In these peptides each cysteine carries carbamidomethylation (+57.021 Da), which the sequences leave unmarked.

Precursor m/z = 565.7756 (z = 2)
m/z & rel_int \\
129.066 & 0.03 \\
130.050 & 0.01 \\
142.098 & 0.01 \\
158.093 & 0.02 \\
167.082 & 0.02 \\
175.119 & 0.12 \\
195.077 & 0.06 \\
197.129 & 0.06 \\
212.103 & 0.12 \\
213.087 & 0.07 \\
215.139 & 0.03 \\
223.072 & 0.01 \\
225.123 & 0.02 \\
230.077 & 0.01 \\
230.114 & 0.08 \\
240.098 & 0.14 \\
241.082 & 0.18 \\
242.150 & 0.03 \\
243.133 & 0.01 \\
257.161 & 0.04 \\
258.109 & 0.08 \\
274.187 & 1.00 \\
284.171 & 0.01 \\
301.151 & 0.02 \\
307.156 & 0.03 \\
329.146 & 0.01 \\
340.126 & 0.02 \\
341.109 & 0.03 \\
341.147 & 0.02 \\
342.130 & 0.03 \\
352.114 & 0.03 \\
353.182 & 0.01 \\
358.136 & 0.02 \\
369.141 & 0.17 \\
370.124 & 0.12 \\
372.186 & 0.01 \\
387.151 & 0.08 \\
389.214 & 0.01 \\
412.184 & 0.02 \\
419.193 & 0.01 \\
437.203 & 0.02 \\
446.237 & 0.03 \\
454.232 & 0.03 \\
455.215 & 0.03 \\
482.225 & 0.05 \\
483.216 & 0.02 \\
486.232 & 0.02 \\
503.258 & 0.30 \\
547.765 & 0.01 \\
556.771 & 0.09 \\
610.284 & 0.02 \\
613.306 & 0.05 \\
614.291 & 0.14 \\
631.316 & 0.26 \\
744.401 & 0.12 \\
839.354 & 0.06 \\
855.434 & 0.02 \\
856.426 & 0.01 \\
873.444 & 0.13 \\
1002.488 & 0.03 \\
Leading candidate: QEEIQGGDVR
Confidence: 99%
Alternatives: nothing close
Modified residues: none; Chemical formula: C45H75N15O19; Precursor error: +0.2 ppm; Backbone bonds with an ion: 9 of 9; Residues whose order the peaks leave open: none
Assignments: 158.093 y1-NH3, 175.119 y1, 215.139 internal EI-CO, 225.123 internal EI-H2O, 230.077 internal GGD, 230.114 a2, 240.098 b2-H2O, 241.082 b2-NH3, 242.150 internal IQ, 243.133 internal EI, 257.161 y2-NH3, 258.109 b2, 274.187 y2, 307.156 y6-H2O^2+, 329.146 internal GGDV, 358.136 internal QGGD, 369.141 b3-H2O, 370.124 b3-NH3, 372.186 y3-NH3, 387.151 b3, 389.214 y3, 446.237 y4, 482.225 b4-H2O, 486.232 y5-NH3, 503.258 y5, 556.771 precursor-H2O^2+, 610.284 b5-H2O, 613.306 y6-H2O, 614.291 y6-NH3, 631.316 y6, 744.401 y7, 839.354 b8-H2O, 855.434 y8-H2O, 873.444 y8, 1002.488 y9

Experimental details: Sample conditions: run type: standard. Fragmentation mode: HCD. Source: synthetic peptides.